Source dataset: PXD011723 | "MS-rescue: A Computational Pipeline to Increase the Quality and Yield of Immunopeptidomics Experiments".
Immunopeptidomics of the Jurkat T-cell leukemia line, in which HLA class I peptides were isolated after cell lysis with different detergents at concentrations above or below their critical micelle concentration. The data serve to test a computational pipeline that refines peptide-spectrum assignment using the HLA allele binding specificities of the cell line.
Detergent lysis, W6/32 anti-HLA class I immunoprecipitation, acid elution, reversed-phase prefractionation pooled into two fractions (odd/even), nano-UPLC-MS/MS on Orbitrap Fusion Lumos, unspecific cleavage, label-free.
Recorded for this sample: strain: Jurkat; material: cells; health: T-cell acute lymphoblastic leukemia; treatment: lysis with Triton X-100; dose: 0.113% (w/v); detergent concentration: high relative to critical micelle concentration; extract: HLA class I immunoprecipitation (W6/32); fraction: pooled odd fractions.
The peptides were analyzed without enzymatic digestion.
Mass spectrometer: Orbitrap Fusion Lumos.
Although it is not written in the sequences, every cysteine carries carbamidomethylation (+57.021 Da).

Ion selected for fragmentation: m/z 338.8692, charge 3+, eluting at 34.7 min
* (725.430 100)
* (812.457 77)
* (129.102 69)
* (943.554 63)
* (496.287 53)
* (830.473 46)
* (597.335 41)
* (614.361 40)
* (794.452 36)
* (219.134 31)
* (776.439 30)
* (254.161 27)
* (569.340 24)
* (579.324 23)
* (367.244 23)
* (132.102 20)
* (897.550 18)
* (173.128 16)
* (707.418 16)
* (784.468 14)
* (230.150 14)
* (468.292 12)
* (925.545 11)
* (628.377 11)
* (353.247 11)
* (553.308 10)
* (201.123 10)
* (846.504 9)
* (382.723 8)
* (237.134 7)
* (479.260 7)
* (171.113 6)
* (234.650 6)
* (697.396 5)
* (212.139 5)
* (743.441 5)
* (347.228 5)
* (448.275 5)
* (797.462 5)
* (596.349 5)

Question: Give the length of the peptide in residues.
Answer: The peptide is 9 residues long.

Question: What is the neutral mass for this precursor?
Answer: 1013.586 Da; that is (m/z − 1.00728) times 3.

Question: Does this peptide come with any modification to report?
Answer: None to report.

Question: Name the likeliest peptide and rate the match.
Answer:
1) APRLETKSL, 0.99

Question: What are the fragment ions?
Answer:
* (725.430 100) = n/a
* (812.457 77) = n/a
* (129.102 69) = n/a
* (943.554 63) = y8
* (496.287 53) = n/a
* (830.473 46) = n/a
* (597.335 41) = n/a
* (614.361 40) = n/a
* (794.452 36) = n/a
* (219.134 31) = y2
* (776.439 30) = n/a
* (254.161 27) = n/a
* (569.340 24) = n/a
* (579.324 23) = n/a
* (367.244 23) = n/a
* (132.102 20) = y1
* (897.550 18) = n/a
* (173.128 16) = n/a
* (707.418 16) = n/a
* (784.468 14) = n/a
* (230.150 14) = n/a
* (468.292 12) = n/a
* (925.545 11) = y8-18
* (628.377 11) = n/a
* (353.247 11) = n/a
* (553.308 10) = n/a
* (201.123 10) = y2-18
* (846.504 9) = y7
* (382.723 8) = n/a
* (237.134 7) = n/a
* (479.260 7) = n/a
* (171.113 6) = n/a
* (234.650 6) = n/a
* (697.396 5) = n/a
* (212.139 5) = n/a
* (743.441 5) = n/a
* (347.228 5) = y3
* (448.275 5) = y4
* (797.462 5) = n/a
* (596.349 5) = n/a

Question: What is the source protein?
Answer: RNA demethylase ALKBH5 (ALKBH5, Q6P6C2), residues 289 to 297.

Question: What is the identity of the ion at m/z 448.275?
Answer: You are looking at y4 at m/z 448.275, which corresponds to the last 4 residues (TKSL), charge 1+.